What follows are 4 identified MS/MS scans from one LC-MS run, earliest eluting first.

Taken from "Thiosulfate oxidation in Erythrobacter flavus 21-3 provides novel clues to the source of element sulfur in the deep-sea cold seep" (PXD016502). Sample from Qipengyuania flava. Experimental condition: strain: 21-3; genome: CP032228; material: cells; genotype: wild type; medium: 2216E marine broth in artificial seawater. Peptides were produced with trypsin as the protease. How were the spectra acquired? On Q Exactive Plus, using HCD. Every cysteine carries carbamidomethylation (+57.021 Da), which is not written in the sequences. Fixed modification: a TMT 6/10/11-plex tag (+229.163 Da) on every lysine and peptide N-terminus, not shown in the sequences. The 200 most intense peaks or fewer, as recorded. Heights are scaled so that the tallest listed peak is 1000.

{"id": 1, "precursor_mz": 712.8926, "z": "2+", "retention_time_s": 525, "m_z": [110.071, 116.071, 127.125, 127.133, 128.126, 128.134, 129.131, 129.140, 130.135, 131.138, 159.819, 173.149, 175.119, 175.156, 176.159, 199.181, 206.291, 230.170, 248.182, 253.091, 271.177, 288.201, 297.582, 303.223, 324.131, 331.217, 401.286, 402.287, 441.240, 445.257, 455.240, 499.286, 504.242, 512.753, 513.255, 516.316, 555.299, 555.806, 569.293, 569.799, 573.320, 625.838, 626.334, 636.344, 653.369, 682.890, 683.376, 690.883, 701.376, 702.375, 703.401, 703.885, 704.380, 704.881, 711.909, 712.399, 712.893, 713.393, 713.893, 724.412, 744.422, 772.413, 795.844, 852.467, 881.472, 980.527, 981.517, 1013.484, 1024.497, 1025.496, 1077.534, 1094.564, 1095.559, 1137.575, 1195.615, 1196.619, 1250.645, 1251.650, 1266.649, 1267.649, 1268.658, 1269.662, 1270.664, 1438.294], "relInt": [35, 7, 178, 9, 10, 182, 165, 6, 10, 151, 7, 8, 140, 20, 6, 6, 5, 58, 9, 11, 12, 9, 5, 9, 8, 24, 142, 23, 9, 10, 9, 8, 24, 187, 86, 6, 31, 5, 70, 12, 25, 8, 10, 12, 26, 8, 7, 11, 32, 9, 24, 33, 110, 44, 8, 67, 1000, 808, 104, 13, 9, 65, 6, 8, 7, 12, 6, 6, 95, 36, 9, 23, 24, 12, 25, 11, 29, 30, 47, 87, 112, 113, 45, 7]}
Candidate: TNQQAHDIIR
Certainty: 99%
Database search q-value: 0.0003
From protein: tRNA uridine 5-carboxymethylaminomethyl modification enzyme MnmG (mnmG, A0A3T1CEW5)
Protein positions: 243-252
Fragment annotation: 110.071 H immonium, 127.125 tag reporter, 127.133 tag reporter, 128.126 tag reporter, 128.134 tag reporter, 129.131 tag reporter, 129.140 tag reporter, 130.135 tag reporter, 131.138 tag reporter, 175.119 y1, 230.170 whole tag, 253.091 internal-HD, 271.177 y2-NH3, 288.201 y2, 303.223 a1, 324.131 internal-AHD, 331.217 b1, 401.286 y3, 402.287 y3 isotope, 445.257 b2, 455.240 b6++, 499.286 y4-NH3, 504.242 b7-NH3++, 512.753 b7++, 513.255 b7++ isotope, 516.316 y4, 555.299 b3-H2O, 569.293 b8++, 569.799 b8++ isotope, 573.320 b3, 625.838 b9++, 626.334 b9++ isotope, 636.344 y5-NH3, 653.369 y5, 683.376 b4-H2O, 701.376 b4, 702.375 b4 isotope, 703.885 parent-H2O++, 704.380 parent-NH3++, 704.881 parent-NH3++ isotope, 712.893 parent++, 713.393 parent++ isotope, 713.893 parent++ 2nd isotope, 724.412 y6, 744.422 a5, 772.413 b5, 852.467 y7, 980.527 y8, 1024.497 b7, 1025.496 b7 isotope, 1077.534 y9-NH3, 1094.564 y9, 1095.559 y9 isotope, 1137.575 b8

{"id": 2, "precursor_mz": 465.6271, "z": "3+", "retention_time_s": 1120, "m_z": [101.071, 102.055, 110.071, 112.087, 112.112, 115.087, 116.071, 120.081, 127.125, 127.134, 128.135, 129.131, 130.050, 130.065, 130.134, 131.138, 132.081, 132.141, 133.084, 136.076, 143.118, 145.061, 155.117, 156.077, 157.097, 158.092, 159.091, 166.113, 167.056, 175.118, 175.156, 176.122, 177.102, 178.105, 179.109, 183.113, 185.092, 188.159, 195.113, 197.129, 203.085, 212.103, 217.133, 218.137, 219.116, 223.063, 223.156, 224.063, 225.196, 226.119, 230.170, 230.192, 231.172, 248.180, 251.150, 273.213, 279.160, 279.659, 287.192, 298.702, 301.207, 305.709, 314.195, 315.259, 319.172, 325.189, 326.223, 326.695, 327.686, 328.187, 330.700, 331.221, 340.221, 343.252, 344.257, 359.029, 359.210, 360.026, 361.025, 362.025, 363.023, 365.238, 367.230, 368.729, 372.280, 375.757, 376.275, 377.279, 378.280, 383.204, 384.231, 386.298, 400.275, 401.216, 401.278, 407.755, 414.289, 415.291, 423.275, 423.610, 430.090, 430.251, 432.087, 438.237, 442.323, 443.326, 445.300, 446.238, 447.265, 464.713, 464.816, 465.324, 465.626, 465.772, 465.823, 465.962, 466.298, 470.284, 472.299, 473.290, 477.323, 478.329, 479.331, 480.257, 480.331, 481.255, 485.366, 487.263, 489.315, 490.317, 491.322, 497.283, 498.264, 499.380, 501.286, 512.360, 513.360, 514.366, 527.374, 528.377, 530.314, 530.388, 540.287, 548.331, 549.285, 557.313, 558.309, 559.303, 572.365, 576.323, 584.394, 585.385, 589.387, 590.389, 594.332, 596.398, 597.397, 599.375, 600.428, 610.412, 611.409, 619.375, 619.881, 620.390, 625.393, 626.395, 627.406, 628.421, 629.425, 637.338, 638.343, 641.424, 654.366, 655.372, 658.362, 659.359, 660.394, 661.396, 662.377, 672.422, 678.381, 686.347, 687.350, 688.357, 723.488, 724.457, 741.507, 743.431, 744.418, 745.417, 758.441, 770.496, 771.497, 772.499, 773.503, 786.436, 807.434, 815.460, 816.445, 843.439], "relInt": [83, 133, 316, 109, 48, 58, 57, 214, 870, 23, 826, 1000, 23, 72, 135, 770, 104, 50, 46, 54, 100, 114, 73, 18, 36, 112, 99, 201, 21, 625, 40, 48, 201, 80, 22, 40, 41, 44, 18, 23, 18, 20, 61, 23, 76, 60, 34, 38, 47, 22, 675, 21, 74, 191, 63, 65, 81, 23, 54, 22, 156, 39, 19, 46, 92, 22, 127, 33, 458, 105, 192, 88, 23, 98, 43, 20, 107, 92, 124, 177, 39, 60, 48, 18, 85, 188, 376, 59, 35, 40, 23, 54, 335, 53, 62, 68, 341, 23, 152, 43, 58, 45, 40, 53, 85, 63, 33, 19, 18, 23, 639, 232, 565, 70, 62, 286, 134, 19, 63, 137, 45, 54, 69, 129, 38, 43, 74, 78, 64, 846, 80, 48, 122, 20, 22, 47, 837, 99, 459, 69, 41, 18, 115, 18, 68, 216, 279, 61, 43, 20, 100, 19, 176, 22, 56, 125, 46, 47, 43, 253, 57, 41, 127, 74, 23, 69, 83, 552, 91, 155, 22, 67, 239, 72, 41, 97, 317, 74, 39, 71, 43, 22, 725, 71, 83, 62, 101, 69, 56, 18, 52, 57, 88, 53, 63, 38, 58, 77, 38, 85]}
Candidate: ALLTLPPERR
Certainty: 99%
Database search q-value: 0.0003
From protein: DNA-directed RNA polymerase sigma-70 factor (sigT, A0A222ES86)
Protein positions: 115-124
Fragment annotation: 102.055 E immonium, 112.087 R-NH3 immonium, 127.125 tag reporter, 127.134 tag reporter, 128.135 tag reporter, 129.131 tag reporter, 130.134 tag reporter, 131.138 tag reporter, 132.141 tag reporter isotope, 158.092 y1-NH3, 166.113 y2++, 175.118 y1, 176.122 y1 isotope, 230.170 whole tag, 231.172 whole tag isotope, 273.213 a1, 279.160 y4++, 279.659 y4++ isotope, 301.207 b1, 314.195 y2-NH3, 319.172 y5-NH3++, 327.686 y5++, 328.187 y5++ isotope, 331.221 y2, 383.204 internal-PER, 384.231 y6++, 386.298 a2, 414.289 b2, 415.291 b2 isotope, 465.626 parent+++, 465.962 parent+++ isotope, 466.298 parent+++ 2nd isotope, 480.257 internal-PPER, 499.380 a3, 527.374 b3, 528.377 b3 isotope, 540.287 y4-NH3, 557.313 y4, 600.428 a4, 610.412 b4-H2O, 611.409 b4-H2O isotope, 628.421 b4, 629.425 b4 isotope, 637.338 y5-NH3, 638.343 y5-NH3 isotope, 654.366 y5, 655.372 y5 isotope, 723.488 b5-H2O, 741.507 b5
Another precursor seems to contribute: GLLM[+15.9949]M[+15.9949]VNK (3+, m/z 465.94): 376.275 y1, 400.275 b2, 490.317 y2, 513.360 b3, 589.387 y3, 660.394 b4, 807.434 b5

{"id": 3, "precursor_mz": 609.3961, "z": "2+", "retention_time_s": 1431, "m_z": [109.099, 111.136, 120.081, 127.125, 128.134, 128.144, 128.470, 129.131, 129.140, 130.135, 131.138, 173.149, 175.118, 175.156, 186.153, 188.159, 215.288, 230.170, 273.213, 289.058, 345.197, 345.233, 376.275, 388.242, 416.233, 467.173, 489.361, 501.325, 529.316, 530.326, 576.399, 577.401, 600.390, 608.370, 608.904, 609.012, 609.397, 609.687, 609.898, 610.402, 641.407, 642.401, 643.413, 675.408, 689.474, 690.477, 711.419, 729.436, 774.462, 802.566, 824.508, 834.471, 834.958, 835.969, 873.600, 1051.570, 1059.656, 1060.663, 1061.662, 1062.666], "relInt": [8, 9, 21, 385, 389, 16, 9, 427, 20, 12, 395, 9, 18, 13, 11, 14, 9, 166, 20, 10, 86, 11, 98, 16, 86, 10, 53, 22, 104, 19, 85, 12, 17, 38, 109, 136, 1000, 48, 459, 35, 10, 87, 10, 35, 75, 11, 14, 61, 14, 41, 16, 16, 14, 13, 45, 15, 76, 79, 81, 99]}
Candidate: DALLSLK
Certainty: 99%
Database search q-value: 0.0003
Fragment annotation: 127.125 tag reporter, 128.134 tag reporter, 129.131 tag reporter, 129.140 tag reporter, 130.135 tag reporter, 131.138 tag reporter, 230.170 whole tag, 345.197 b1, 376.275 y1, 388.242 a2, 416.233 b2, 489.361 y2, 501.325 a3, 529.316 b3, 576.399 y3, 577.401 y3 isotope, 600.390 parent-H2O++, 609.397 parent++, 609.898 parent++ isotope, 610.402 parent++ 2nd isotope, 642.401 b4, 689.474 y4, 690.477 y4 isotope, 711.419 b5-H2O, 729.436 b5, 802.566 y5, 824.508 b6-H2O, 873.600 y6

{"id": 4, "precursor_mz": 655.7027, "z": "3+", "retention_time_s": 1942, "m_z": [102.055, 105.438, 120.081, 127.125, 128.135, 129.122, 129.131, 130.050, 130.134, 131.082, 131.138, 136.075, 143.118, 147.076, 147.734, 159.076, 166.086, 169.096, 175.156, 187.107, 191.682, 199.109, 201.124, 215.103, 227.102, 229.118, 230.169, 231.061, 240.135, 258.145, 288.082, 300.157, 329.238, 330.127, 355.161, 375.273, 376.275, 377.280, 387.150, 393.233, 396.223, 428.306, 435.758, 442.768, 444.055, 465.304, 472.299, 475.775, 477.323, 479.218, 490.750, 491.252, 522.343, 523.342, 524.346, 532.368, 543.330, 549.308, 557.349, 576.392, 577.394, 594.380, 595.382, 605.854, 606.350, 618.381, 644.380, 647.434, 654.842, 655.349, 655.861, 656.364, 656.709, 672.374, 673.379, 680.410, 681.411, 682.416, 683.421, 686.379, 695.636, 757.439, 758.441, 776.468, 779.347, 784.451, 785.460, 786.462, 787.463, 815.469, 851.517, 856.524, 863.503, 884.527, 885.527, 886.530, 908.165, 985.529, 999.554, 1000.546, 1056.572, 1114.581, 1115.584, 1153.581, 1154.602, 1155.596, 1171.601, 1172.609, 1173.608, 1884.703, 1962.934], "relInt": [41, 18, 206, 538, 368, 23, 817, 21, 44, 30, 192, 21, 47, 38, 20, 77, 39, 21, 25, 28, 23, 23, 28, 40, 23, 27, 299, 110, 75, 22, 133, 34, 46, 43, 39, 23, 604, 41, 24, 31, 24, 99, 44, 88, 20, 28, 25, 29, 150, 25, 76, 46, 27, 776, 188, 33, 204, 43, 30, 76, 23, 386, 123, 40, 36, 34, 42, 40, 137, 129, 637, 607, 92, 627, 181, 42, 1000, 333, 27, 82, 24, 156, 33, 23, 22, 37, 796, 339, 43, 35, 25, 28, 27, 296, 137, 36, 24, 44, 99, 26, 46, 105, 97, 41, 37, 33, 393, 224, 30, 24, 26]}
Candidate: VVDELVDDGISAFK
Certainty: 99%
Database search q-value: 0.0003
From protein: Uncharacterized protein (D0Y83_00110, A0A5P6N7F4)
Protein positions: 38-51
Fragment annotation: 102.055 E immonium, 120.081 F immonium, 127.125 tag reporter, 128.135 tag reporter, 129.131 tag reporter, 130.134 tag reporter, 131.082 internal-SA-CO, 131.138 tag reporter, 159.076 internal-SA, 187.107 internal-VD-CO, 201.124 internal-IS, 215.103 internal-VD, 230.169 whole tag, 231.061 internal-DD, 240.135 internal-GIS-H2O, 258.145 internal-GIS, 288.082 internal-DDG, 329.238 b1, 330.127 internal-VDD, 376.275 y1, 377.280 y1 isotope, 387.150 internal-VDDG, 428.306 b2, 523.342 y2, 524.346 y2 isotope, 543.330 b3, 594.380 y3, 595.382 y3 isotope, 644.380 a4, 672.374 b4, 673.379 b4 isotope, 681.411 y4, 682.416 y4 isotope, 683.421 y4 2nd isotope, 785.460 b5, 786.462 b5 isotope, 787.463 b5 2nd isotope, 851.517 y6, 884.527 b6, 885.527 b6 isotope, 886.530 b6 2nd isotope, 999.554 b7, 1114.581 b8, 1115.584 b8 isotope, 1153.581 b9-H2O, 1171.601 b9, 1172.609 b9 isotope, 1173.608 b9 2nd isotope